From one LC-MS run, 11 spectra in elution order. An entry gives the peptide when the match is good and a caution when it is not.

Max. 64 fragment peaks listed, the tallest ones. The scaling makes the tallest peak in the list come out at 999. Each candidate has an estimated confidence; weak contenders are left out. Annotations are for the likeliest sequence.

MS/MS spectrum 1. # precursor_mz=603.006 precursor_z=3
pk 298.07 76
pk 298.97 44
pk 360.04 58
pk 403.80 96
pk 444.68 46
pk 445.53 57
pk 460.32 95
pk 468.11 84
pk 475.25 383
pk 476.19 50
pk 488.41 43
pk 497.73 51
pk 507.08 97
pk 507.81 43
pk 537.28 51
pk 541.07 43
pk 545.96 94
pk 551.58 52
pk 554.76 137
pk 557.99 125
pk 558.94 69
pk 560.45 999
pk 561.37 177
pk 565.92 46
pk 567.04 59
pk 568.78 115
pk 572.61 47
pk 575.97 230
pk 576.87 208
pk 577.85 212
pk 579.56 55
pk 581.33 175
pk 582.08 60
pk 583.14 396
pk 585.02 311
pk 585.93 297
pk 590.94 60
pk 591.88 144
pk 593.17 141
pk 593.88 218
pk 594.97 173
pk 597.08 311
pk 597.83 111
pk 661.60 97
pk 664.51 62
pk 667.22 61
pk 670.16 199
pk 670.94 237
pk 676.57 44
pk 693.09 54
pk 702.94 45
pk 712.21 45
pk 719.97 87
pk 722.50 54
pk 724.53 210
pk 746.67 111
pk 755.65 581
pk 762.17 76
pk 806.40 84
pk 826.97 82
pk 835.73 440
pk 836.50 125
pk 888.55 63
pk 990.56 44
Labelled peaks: {"y14^2": 755.65, "y15^2": 835.73, "y4": 475.25, "prec-H2O^3": 597.08, "b11-H2O^2": 593.88, "b13^2": 724.53, "y10^2": 557.99, "y14-H2O^2": 746.67, "y12-H2O^2": 661.60, "b7^2": 403.80, "b8^2": 460.32, "y13^2": 719.97, "b7": 806.40, "b4": 468.11, "b2": 298.07, "y8": 888.55, "y4 M+1": 476.19, "y8^2": 444.68, "b9": 990.56}
Match: HC[Carbamidomethyl]AVPQLIATLKN[Deamidated]GRK
Certainty: 0.98
Could also be: none
Mods: carbamidomethylation on C2 and deamidation on N13
Theoretical neutral mass: 1805.9934 Da
Matched intensity: 35%
Cleavages seen: 10 of 15

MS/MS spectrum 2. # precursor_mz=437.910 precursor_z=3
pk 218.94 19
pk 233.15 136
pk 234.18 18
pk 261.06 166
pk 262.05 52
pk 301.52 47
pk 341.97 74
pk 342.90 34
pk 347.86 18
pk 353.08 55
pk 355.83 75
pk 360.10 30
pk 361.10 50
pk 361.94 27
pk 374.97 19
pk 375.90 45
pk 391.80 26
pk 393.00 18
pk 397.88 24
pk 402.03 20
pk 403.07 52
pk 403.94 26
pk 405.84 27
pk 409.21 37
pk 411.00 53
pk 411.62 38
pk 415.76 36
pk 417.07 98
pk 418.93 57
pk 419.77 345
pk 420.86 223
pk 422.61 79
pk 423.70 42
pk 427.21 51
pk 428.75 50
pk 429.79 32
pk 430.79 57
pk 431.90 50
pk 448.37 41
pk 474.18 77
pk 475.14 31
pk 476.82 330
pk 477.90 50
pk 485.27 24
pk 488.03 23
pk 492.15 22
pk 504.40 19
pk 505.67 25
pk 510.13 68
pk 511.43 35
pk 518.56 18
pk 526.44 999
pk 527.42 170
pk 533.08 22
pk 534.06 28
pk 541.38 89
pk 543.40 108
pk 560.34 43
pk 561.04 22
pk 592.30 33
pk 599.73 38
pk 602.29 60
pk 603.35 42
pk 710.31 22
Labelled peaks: nothing assigned
Match: none found

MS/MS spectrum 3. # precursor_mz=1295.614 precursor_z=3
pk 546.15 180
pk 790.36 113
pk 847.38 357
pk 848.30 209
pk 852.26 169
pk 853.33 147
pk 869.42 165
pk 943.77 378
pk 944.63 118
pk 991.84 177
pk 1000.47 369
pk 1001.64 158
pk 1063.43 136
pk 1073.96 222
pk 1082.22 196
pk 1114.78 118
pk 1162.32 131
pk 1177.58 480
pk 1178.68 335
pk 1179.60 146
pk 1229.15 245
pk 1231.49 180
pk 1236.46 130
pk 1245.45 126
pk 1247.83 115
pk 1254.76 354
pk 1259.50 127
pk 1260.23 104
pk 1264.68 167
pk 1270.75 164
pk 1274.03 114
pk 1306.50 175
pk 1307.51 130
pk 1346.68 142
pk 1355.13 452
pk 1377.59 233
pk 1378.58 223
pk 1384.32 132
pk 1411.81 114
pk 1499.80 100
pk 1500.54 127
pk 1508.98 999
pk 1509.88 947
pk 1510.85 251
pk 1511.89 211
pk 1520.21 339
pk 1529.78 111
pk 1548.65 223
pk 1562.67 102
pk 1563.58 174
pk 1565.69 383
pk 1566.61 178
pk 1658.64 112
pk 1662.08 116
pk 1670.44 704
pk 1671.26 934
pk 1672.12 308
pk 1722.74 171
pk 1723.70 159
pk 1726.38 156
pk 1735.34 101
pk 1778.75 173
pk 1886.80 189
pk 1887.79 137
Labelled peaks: nothing assigned
Match: no peptide assigned

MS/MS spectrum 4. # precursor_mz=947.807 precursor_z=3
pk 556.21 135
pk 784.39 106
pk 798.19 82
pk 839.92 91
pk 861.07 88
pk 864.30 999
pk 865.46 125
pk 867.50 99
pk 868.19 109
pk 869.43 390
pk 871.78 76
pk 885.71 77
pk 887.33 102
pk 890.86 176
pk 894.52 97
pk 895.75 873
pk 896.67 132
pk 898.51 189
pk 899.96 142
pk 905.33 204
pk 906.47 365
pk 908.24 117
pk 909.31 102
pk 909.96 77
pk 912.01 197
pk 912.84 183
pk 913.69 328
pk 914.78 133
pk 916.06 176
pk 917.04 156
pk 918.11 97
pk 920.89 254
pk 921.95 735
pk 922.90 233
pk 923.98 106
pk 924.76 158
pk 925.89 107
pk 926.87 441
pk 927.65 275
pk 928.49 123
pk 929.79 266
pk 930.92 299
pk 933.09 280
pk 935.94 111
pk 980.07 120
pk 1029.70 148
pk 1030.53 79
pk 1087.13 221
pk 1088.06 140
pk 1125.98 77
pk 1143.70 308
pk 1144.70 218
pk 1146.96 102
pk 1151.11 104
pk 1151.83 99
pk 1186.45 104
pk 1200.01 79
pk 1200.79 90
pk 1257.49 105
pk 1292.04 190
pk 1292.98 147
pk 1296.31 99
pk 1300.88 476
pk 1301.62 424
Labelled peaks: {"y7-H2O": 864.30, "y22^2": 1300.88, "y19^2": 1143.70, "y18^2": 1087.13, "y23^3": 905.33, "y15^2": 898.51, "y17^2": 1029.70, "b5": 556.21, "y7-H2O M+1": 865.46, "y16^2": 980.07, "b7": 784.39, "y20^2": 1200.01}
Match: [Carbamidomethyl]-ALSNLIDVYHNYSNIQGNHHALYK
Certainty: 0.25
Could also be: none

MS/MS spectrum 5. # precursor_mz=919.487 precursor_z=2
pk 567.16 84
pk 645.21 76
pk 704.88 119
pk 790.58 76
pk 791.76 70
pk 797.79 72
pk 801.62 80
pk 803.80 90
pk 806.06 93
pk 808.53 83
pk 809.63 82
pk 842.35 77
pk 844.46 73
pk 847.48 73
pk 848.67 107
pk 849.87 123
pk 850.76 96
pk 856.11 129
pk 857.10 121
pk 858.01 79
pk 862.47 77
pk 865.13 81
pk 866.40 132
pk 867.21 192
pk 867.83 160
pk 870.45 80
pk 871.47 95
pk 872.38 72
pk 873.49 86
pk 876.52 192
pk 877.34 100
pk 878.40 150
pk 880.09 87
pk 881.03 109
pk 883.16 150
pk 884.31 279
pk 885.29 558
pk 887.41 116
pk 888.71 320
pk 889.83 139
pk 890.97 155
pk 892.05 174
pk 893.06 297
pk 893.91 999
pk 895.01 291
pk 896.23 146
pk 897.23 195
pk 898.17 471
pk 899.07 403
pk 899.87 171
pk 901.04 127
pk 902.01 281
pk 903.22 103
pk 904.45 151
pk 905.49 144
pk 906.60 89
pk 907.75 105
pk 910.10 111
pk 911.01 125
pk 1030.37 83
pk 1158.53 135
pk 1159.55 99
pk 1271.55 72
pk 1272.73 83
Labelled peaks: {"y10": 1158.53, "y12^2": 704.88, "y10 M+1": 1159.55, "b5": 567.16, "y9": 1030.37, "b7": 808.53, "b7-H2O": 790.58, "y5": 645.21, "y11": 1271.55}
Match: [Carbamidomethyl]-ASTLHLQTGNLLNWGR
Certainty: 0.30
Could also be: none

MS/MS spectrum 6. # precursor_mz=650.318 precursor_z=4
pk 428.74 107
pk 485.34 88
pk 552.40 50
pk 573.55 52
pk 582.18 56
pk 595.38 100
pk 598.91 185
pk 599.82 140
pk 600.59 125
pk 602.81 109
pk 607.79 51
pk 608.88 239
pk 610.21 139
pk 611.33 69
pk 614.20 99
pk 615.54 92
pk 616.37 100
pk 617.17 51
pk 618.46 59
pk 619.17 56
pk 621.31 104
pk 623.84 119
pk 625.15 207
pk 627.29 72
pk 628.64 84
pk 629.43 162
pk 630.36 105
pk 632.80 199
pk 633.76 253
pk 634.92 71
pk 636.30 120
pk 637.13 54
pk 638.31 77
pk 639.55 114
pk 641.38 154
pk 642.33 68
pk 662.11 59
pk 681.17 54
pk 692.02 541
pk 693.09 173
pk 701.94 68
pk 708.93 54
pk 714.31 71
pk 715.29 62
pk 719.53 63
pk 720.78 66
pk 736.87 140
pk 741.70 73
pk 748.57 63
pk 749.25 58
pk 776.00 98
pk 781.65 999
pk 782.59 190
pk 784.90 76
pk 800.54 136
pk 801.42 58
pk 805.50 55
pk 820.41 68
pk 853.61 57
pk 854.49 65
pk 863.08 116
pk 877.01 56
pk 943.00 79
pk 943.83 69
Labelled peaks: {"y11^2": 692.02, "b10^2": 608.88, "y10^2": 598.91, "y14^2 or b14-H2O^2": 863.08, "y8^2": 485.34, "y15^2": 943.00, "b6": 714.31, "b11^2": 701.94, "y12^2": 748.57, "y13^2": 805.50}
Match: [Carbamidomethyl]-GRWGTVC[Carbamidomethyl]DNLWNLLDAHVVC[Carbamidomethyl]R
Certainty: 0.50
Could also be: none

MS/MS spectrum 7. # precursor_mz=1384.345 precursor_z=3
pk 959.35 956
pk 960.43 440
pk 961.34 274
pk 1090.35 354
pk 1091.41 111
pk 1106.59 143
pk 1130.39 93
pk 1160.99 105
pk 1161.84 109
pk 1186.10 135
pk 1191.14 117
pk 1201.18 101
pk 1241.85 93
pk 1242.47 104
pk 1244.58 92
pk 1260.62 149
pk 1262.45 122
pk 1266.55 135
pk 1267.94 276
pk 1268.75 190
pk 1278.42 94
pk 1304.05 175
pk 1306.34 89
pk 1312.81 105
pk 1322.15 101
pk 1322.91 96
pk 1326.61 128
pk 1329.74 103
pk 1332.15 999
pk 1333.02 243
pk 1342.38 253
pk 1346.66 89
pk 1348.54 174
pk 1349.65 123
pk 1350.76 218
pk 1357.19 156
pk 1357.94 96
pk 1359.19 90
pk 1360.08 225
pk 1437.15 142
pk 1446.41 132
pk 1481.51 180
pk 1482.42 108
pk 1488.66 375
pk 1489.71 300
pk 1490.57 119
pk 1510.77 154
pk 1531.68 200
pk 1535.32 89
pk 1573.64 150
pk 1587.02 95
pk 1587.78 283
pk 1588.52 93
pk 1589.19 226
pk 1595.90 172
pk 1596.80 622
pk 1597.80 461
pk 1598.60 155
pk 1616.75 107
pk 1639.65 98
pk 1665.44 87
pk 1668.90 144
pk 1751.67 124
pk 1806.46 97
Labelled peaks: {"y9": 959.35, "y9 M+1": 960.43, "b12": 1488.66, "y10": 1090.35, "b12 M+1": 1489.71, "y28^2": 1573.64, "y10 M+1": 1091.41, "b13": 1616.75}
Match: TQLEQLYQWAQVKPNSNQVNLASC[Carbamidomethyl]C[Carbamidomethyl]VMPPDLTAFAK isolated at M+1
Certainty: 0.25
Could also be: TQLEQLYQWAQVKPN[Deamidated]SNQVNLASC[Carbamidomethyl]C[Carbamidomethyl]VMPPDLTAFAK 0.15; TQLEQLYQWAQVKPNSN[Deamidated]QVNLASC[Carbamidomethyl]C[Carbamidomethyl]VMPPDLTAFAK 0.10; TQLEQLYQWAQVKPNSNQVN[Deamidated]LASC[Carbamidomethyl]C[Carbamidomethyl]VMPPDLTAFAK 0.10

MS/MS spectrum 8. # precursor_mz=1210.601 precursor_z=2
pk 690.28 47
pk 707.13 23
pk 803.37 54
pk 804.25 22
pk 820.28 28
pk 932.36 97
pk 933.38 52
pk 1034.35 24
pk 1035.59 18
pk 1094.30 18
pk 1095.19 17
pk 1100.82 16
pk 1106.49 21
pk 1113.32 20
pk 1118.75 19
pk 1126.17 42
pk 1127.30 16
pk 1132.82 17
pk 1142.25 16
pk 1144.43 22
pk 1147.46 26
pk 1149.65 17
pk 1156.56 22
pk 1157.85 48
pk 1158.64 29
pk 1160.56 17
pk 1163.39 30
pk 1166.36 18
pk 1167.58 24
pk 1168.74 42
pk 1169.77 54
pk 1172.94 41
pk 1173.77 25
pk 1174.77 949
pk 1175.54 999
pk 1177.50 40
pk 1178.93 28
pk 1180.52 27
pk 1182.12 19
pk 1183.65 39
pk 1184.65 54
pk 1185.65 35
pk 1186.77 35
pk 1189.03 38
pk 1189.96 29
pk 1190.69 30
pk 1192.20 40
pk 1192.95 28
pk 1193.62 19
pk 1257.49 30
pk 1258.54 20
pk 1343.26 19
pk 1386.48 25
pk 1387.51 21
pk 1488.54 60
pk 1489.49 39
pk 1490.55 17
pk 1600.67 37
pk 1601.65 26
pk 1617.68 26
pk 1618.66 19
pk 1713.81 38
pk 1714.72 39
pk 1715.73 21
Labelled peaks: {"b7": 932.36, "y14": 1488.54, "b6": 803.37, "y9": 933.38, "b5": 690.28, "b14 M+1": 1714.72, "y14 M+1": 1489.49, "b14": 1713.81, "b10": 1257.49, "y11": 1163.39, "y8": 820.28, "y15": 1617.68, "b11": 1386.48, "y10": 1034.35, "y7": 707.13, "b9": 1144.43, "b6 M+1": 804.25, "b11 M+1": 1387.51, "y15 M+1": 1618.66}
Match: [Carbamidomethyl]-FRTIDIEPDIETLLSQQSGNS
Certainty: 0.35
Could also be: none

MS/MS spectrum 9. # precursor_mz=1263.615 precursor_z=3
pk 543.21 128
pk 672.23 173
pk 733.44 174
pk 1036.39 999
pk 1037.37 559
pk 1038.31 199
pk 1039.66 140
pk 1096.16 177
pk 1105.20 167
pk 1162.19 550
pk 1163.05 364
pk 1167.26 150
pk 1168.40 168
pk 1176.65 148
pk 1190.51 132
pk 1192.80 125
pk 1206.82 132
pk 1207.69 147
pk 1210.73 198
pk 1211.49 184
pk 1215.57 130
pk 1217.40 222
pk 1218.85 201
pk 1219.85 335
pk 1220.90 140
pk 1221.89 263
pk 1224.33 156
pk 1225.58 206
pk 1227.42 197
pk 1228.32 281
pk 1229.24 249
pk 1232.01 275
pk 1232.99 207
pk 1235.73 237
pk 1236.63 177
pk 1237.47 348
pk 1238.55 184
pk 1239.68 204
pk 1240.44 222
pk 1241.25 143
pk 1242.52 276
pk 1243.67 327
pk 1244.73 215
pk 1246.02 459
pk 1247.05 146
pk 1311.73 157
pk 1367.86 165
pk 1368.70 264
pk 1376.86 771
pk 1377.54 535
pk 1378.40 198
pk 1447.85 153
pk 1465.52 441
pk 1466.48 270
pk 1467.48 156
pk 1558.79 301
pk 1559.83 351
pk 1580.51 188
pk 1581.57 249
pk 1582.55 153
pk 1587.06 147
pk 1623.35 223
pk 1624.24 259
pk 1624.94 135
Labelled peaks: {"y10": 1036.39, "b24^2": 1376.86, "y10 M+1": 1037.37, "b20^2": 1162.19, "y14": 1465.52, "y23^2": 1243.67, "b28^2": 1558.79, "y14 M+1": 1466.48, "y13": 1368.70, "b29^2": 1623.35, "y33^3": 1225.58, "b21^2": 1210.73, "y15": 1580.51, "y14^2": 733.44, "y6": 672.23, "y5": 543.21, "y32^3": 1192.80}
Match: LVLNKNPVNYFAEVEQMAFDPSNMPPGIEPSPDK isolated at M+1
Certainty: 0.85
Could also be: none
Mods: none
Theoretical neutral mass: 3786.8273 Da
Matched intensity: 37%
Cleavages seen: 9 of 33

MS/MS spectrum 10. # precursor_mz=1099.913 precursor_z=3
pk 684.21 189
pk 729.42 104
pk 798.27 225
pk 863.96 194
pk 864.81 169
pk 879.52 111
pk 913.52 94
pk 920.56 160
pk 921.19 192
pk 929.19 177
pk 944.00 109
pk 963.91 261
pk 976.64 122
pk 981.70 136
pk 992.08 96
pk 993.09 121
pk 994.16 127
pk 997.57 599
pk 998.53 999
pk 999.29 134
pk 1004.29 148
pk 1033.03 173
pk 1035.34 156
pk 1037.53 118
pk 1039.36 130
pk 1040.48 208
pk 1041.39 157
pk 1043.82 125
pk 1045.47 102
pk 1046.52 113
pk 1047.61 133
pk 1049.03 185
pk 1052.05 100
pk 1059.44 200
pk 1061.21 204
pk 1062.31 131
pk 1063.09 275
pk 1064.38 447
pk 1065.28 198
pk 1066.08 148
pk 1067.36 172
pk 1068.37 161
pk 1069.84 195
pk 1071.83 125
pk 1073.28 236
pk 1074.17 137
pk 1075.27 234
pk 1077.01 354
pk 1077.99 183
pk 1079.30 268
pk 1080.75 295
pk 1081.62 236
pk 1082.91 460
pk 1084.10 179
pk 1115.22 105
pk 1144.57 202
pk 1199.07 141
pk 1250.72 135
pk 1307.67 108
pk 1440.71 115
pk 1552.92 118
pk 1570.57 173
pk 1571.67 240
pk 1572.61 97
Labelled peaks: {"y7": 798.27, "y15^2": 863.96, "y6": 684.21, "y16^2": 920.56, "b13-NH3": 1440.71}
Match: GQVLSVC[Carbamidomethyl]VEEENIIPYITNVLQNPDLALR isolated at M+1
Certainty: 0.40
Could also be: none

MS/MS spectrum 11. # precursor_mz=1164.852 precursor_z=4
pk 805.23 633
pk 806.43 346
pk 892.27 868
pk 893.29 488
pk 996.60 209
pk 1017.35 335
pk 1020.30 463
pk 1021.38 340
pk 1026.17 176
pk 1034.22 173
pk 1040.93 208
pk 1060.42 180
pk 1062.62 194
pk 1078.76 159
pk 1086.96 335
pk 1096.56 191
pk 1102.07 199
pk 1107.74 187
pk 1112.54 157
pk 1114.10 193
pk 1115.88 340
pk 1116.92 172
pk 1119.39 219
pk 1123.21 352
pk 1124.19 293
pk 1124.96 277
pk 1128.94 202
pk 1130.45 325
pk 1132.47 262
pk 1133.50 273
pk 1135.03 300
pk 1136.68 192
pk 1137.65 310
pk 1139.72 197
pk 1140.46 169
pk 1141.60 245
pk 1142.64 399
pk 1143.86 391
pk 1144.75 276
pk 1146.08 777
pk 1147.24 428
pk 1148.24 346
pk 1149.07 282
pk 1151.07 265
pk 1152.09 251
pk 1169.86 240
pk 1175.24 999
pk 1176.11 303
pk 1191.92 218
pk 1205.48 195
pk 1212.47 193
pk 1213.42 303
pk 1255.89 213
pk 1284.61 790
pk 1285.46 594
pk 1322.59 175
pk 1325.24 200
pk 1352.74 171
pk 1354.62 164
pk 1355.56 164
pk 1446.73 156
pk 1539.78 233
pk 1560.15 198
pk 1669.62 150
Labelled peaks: {"y7": 892.27, "y6": 805.23, "y7 M+1": 893.29, "y8": 1020.30, "y8 M+1": 1021.38, "y9": 1133.50, "y27^3": 1102.07, "b13": 1352.74, "b29^2": 1669.62}
Match: VILQAANSDIQQAWVQDINQVLETQRDFLNALQSPIEYQR isolated at M+1
Certainty: 0.30
Could also be: none

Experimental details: Proteins were proteolysed with trypsin. Precursor fragmentation: CID. The fragment scans are low resolution (about ±0.5 m/z).